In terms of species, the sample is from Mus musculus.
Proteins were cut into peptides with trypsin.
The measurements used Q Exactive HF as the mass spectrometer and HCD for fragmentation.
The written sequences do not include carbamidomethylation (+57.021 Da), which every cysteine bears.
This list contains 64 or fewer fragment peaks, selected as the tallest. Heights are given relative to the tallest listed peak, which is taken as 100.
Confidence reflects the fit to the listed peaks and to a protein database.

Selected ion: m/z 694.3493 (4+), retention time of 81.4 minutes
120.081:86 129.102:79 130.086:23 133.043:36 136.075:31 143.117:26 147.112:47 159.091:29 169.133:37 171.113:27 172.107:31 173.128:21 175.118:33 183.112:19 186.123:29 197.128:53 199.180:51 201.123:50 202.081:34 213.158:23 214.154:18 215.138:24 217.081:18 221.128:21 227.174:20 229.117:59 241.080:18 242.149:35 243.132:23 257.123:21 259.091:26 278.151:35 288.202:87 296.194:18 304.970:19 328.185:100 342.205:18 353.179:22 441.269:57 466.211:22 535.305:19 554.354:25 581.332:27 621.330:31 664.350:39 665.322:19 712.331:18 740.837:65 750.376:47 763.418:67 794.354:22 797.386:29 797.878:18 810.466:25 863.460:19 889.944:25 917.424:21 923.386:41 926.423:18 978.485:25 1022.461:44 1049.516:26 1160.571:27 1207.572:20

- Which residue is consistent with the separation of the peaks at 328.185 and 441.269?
  Observed 113.084, residue mass 113.084, matched to leucine or isoleucine (L/I).

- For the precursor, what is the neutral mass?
  First m/z − 1.00728, then × 4: 2773.368 Da.

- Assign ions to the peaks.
  147.112: y1 +K, 278.151: y2 +M, 466.211: y4 +GM, 665.322: y6 +AQ, 794.354: y7 +E, 923.386: y8 +E, 1022.461: y9 +V, 1207.572: y11 +GK, 712.331: y13++ +SE, 740.837: y14++ +G, 797.386: y15++ +L, 926.423: y17++ +EE, 229.117: b2 +ID, 328.185: b3 +V, 441.269: b4 +L, 554.354: b5 +L, 810.466: b7 +QQ, 129.102: y1-H2O, 130.086: y1-NH3, 917.424: y17-H2O++, 201.123: a2, 257.123: int AQG

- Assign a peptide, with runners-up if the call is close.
  IDVLLQQIEELGSEGKVEEAQGMMK
P(correct): 0.99
Other candidates: none found

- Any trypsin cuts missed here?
  1 in total, after K16.

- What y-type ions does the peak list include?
  y1, y2, y4, y6, y7, y8, y9, y11, y13, y14, y15 and y17.